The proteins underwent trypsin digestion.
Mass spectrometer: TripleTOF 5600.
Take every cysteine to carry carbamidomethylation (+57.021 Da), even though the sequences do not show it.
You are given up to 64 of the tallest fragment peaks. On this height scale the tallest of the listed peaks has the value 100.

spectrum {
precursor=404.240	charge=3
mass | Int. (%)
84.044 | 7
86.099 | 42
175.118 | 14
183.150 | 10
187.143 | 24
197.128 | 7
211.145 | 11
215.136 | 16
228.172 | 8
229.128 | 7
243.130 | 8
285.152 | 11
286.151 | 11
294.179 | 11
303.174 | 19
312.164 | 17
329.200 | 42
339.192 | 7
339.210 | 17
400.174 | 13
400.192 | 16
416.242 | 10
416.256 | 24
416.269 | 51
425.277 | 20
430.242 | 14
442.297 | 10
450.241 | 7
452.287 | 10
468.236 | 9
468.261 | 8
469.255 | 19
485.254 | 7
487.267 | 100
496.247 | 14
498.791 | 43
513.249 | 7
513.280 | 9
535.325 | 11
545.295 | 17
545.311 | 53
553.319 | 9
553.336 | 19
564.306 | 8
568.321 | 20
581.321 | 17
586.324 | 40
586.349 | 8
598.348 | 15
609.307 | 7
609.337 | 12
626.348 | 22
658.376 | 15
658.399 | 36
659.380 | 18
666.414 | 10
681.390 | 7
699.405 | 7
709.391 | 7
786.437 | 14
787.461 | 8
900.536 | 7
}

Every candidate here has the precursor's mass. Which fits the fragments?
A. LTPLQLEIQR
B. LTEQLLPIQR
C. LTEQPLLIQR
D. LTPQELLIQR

The answer is A. Compare the matched b and y ions: 11 for A, 5 for B, 5 for C and 5 for D.

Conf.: 99%
Matched peaks:
  175.118 y1
  303.174 y2
  416.256 y3
  545.311 y4
  658.399 y5
  786.437 y6
  498.791 y8(2+)
  215.136 b2
  425.277 b4
  553.336 b5
  666.414 b6
  286.151 y2-17
  197.128 b2-18
  294.179 b3-18
  535.325 b5-18
  187.143 a2
  452.287 int PLQL
  581.321 int PLQLE
  84.044 imm. E-18
  86.099 imm. L/I